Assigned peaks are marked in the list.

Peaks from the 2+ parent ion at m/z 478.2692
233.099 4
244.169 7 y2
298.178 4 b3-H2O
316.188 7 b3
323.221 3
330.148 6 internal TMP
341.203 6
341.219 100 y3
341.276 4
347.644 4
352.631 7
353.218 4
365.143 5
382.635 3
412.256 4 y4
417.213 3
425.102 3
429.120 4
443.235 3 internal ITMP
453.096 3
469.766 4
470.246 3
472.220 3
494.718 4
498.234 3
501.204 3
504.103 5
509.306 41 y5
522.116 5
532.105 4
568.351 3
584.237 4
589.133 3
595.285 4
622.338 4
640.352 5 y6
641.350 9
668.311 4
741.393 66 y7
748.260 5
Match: TITMPAPPK
Probability: 99%
Modifications: none
Backbone bonds with an ion: 6 of 8
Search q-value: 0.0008
Observed mass: 954.524 Da
Order taken from the database: T1-I2, P8-K9

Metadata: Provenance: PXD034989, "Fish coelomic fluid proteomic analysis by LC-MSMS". The protein sample was treated with trypsin for digestion. The experiment used timsTOF Pro as its mass spectrometer.